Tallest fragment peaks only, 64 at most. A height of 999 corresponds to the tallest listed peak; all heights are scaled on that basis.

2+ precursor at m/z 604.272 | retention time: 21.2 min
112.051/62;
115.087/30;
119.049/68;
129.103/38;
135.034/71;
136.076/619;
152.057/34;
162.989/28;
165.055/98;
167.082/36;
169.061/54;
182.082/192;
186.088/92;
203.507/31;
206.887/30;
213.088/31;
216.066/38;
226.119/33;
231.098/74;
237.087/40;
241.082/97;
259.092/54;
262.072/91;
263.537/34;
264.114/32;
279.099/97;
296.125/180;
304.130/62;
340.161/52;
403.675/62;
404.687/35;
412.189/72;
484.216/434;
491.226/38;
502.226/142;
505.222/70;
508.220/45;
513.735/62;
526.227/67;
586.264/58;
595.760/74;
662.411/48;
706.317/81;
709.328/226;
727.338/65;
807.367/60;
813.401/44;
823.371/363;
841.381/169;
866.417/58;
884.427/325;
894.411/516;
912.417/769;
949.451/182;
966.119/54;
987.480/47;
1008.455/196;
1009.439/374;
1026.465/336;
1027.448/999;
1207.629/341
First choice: EESRPQNANY [high, 99%]
Modifications: none; Calculated mass: 1206.5265 Da; Backbone bonds with an ion: 6 of 9; Protein match: Transcription intermediary factor 1-alpha (TRIM24, O15164); Position in protein: 746-755; Protein's organism: Homo sapiens; Precursor neutral mass: 1206.529 Da; Order taken from the database: S3-R4, P5-Q6
Assignments: y(1) 182.082 | y(2) 296.125 | y(6) 706.317 | y(8) 949.451 | b(2) 259.092 | b(4) 502.226 | b(6) 727.338 | b(7) 841.381 | b(8) 912.417 | b(9) 1026.465 | b(9)++ 513.735 | y(2)-NH3 279.099 | b(2)-H2O 241.082 | b(4)-H2O 484.216 | b(6)-H2O 709.328 | b(7)-H2O 823.371 | b(7)-H2O++ 412.189 | b(8)-H2O 894.411 | b(9)-H2O 1008.455 | b(9)-NH3 1009.439 | b(9)-NH3++ 505.222 | a(2) 231.098 | a(8) 884.427 | p-NH3++ 595.760 | int NA 186.088 | int PQ 226.119 | int PQN 340.161 | imm. Y 136.076

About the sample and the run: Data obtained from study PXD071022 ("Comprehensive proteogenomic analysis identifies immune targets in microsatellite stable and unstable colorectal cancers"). The specimen is from Homo sapiens. Conditions of this sample: material: primary tumor tissue (colon); clinical group: colorectal signet ring cell carcinoma; extract: HLA class I peptides (W6/32 immunoprecipitation). No enzymatic digestion preceded the measurement of these peptides. For these measurements the instrument was Orbitrap Ascend.